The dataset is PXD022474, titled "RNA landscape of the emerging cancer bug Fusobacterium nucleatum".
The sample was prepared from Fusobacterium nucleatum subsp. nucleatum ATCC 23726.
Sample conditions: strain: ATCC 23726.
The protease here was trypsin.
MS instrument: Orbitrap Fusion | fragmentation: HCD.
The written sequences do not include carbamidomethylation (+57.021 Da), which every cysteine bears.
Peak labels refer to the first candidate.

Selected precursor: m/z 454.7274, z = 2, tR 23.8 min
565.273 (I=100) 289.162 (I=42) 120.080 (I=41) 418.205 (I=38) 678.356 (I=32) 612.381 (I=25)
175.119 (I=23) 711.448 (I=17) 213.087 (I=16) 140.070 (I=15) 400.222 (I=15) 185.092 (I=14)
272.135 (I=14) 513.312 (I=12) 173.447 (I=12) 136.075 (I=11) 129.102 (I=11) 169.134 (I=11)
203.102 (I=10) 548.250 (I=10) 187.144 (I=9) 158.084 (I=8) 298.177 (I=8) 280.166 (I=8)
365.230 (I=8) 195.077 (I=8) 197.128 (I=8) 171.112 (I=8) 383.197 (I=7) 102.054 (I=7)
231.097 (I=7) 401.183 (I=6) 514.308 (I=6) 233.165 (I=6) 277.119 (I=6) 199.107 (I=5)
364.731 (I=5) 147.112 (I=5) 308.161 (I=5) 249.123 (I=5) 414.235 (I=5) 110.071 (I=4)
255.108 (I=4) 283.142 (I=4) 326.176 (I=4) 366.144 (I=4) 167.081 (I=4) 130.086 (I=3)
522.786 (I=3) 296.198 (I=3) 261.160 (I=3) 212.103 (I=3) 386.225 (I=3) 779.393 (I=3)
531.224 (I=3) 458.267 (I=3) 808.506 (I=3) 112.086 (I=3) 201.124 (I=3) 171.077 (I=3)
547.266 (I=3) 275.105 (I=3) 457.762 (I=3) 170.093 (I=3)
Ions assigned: 175.119 y(1) +R, 289.162 y(2) +N, 418.205 y(3) +E, 565.273 y(4) +F, 283.142 y(4)^2+, 678.356 y(5) +I, 231.097 b(2) +ET, 272.135 y(2)-NH3, 547.266 y(4)-H2O, 548.250 y(4)-NH3, 213.087 b(2)-H2O, 102.054 a(1), 203.102 a(2), 233.165 internal IF-CO, 249.123 internal FE-CO, 261.160 internal IF, 277.119 internal FE, 112.086 R-NH3 immonium, 120.080 F immonium
Proposed peptide: ETIFENR
Assignment confidence: 99%
Close rivals: -
Calculated monoisotopic mass: 907.4399 Da
Error: +0.3 ppm
Bond coverage: 5 of 6
Residues the ladder does not order: E1-T2